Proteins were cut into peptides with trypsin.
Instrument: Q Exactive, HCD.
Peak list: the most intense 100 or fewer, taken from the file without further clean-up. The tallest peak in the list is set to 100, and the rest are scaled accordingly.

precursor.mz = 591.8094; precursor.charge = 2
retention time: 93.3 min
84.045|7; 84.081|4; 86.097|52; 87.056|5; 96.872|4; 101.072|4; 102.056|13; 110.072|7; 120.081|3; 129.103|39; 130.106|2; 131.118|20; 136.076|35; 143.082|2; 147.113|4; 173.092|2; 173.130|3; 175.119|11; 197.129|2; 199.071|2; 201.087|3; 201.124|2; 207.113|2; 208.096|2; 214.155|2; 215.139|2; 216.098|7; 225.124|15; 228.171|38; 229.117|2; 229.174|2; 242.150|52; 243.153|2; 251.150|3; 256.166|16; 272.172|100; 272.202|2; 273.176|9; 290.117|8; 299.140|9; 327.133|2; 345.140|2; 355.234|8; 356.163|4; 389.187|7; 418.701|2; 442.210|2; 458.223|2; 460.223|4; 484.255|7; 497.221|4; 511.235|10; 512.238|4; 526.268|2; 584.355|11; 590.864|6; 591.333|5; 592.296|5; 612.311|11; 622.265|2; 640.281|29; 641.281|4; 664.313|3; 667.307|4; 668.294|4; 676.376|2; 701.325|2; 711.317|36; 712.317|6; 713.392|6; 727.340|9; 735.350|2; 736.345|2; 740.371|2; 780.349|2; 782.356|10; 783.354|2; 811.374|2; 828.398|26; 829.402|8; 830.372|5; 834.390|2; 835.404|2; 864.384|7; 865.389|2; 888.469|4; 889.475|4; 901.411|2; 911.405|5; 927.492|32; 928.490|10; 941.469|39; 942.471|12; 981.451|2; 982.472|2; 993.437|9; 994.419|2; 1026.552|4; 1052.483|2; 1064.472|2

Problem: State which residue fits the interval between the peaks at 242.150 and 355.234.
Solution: Between the peaks lies a gap of 113.084, matching leucine or isoleucine (L/I), for which the residue mass is 113.084.

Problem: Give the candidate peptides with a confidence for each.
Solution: LQLTDQPDPR
Confidence in the match: 0.99

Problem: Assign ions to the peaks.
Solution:
272.172 y2
86.097 imm. L/I
242.150 b2
941.469 y8
225.124 b2-NH3
942.471 y8 13C
612.311 y5
175.119 y1
273.176 y2 13C
727.340 y6
355.234 b3
84.045 imm. Q-NH3
484.255 y4
101.072 imm. Q
214.155 a2
458.223 internal-QLTD
327.133 internal-TDQ-H2O
526.268 y9-H2O 2+
215.139 internal-LT
243.153 b2 13C
197.129 internal-LT-H2O
345.140 internal-TDQ

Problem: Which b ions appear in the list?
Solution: b2 and b3.

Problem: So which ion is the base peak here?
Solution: m/z: 272.172 | Ion: y2 | Description: the last 2 residues (PR), charge 1+